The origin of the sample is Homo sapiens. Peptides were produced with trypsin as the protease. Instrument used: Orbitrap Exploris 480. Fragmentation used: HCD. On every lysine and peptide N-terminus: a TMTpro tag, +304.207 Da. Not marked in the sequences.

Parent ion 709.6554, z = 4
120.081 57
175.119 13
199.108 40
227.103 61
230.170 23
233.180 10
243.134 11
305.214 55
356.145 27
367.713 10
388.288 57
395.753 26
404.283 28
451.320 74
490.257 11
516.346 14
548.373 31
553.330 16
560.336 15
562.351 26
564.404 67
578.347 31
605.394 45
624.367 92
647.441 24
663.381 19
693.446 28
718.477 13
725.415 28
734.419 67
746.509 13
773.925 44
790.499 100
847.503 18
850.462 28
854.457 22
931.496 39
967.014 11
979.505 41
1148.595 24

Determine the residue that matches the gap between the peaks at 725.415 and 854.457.
A residue mass of 129.043, that of glutamate (E), matches the observed gap of 129.042.

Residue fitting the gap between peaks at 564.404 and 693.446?
Observed difference: 129.042. Matching residue: glutamate (E). Residue mass: 129.043.

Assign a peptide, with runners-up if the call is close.
VSSFEEKMISDAIPELK
Match confidence: firm

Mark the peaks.
451.320 (y1); 564.404 (y2); 693.446 (y3); 790.499 (y4); 395.753 (y4^2); 404.283 (b1); 578.347 (b3); 725.415 (b4); 854.457 (b5); 773.925 (b8^2); 931.496 (b11^2); 967.014 (b12^2); 560.336 (b3-H2O); 199.108 (int(PE-CO)); 227.103 (int(PE)); 243.134 (int(EL)); 562.351 (int(EK)); 120.081 (imm(F)); 305.214 (tag ion)

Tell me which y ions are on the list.
y1, y2, y3 and y4.

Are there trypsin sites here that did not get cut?
Cleavage did not occur after K7; the total is 1.